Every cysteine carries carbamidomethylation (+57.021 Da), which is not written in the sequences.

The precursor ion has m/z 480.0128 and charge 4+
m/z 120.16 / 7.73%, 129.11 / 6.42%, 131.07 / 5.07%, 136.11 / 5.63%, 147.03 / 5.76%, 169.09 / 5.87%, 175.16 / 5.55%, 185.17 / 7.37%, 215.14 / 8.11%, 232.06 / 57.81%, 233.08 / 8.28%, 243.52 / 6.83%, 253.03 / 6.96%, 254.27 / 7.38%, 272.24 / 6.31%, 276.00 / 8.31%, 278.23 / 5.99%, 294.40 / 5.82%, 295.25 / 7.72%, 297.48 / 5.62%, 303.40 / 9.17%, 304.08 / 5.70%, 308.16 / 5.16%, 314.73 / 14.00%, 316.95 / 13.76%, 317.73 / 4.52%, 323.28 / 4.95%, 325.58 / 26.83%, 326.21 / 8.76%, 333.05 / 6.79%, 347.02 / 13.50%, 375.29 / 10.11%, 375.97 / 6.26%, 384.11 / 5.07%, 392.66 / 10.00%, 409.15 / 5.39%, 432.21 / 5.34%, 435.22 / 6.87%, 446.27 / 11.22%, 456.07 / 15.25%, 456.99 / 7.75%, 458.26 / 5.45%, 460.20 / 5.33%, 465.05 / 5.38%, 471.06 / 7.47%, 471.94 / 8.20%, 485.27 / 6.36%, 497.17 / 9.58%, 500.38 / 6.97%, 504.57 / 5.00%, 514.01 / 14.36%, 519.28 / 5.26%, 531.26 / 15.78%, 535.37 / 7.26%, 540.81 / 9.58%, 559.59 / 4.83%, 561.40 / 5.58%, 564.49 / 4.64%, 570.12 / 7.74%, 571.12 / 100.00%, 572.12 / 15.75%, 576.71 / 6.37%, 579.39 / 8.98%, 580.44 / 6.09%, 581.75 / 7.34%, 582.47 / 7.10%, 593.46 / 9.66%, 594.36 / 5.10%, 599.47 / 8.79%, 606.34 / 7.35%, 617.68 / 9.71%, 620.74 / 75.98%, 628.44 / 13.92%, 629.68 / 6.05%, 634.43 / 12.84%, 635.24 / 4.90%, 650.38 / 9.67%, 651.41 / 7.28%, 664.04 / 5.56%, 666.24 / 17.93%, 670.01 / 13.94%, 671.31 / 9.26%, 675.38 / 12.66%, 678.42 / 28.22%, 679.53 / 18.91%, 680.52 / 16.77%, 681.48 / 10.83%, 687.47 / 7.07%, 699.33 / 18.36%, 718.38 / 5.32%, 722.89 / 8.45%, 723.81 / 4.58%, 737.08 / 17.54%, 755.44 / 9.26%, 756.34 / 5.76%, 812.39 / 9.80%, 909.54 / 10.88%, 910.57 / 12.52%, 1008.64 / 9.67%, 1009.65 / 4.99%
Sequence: GTRYTVVNDRPVLVDGR
How sure: 99%
Calculated monoisotopic mass: 1916.0228 Da
Precursor error: -0.4 ppm
Bonds covered: 9 of 16
Protein match: DUF1236 domain-containing protein (BK022_06895, A0A1S1P7H2)
Position in protein: 113-129
Order not fixed by the main ion series: G1-T5, P11-V14
Annotated peaks:
131.07 → a(2)
136.11 → imm. Y
175.16 → y(1)
232.06 → y(2)
347.02 → y(3)
446.27 → y(4) or b(8) 2+
456.07 → y(8) 2+
460.20 → b(4)-H2O
514.01 → y(9) 2+
571.12 → y(10) 2+
579.39 → b(5)
620.74 → y(11) 2+ or y(16) 3+
670.01 → y(12) 2+
678.42 → b(6)
755.44 → y(7)
756.34 → y(7) 13C

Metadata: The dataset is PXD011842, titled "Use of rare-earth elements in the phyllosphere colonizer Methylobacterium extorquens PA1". This sample is of Methylorubrum extorquens PA1 origin. Digestion of the proteins employed trypsin. Which instrument and fragmentation? Orbitrap Fusion and HCD. The fragment scans are low resolution (about ±0.5 m/z).